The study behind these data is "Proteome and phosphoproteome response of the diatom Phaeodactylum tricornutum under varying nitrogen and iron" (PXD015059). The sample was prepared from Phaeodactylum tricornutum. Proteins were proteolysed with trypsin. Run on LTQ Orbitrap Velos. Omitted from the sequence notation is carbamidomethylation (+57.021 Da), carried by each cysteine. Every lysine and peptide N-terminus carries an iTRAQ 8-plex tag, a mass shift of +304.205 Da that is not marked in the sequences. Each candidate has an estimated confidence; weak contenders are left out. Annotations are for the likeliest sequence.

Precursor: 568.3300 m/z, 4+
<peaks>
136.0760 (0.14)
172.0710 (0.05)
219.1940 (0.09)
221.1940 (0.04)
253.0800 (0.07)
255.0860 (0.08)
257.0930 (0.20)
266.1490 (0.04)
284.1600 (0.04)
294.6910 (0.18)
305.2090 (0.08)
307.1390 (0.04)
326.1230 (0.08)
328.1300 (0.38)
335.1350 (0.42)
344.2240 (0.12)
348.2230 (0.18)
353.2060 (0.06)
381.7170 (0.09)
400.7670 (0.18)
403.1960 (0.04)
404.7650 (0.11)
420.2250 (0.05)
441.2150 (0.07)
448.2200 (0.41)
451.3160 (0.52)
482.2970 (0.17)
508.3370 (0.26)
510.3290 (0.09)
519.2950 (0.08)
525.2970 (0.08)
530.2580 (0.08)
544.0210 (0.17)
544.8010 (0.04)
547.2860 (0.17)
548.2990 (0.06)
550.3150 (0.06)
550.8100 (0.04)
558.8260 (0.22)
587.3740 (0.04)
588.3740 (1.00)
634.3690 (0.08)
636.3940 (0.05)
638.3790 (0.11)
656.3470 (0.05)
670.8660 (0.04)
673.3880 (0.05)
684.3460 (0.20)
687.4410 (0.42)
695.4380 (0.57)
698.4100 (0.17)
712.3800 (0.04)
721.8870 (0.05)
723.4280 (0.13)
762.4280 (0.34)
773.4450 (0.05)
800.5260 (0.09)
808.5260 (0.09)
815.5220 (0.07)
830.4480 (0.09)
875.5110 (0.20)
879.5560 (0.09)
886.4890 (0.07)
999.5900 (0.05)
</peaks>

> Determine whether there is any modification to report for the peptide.
None.

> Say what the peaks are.
451.3160 = y1; 508.3370 = y2; 636.3940 = y3; 723.4280 = y4; 886.4890 = y5; 698.4100 = y10++; 634.3690 = b3; 762.4280 = b5; 875.5110 = b6; 266.1490 = int PVS-H2O; 284.1600 = int PVS; 510.3290 = int PVSIL; 673.3880 = int PVSILY; 136.0760 = immonium Y; 305.2090 = intact tag

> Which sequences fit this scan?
{"SIEAGLPVSILYSQGK": 0.90}

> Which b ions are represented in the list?
b3, b5 and b6.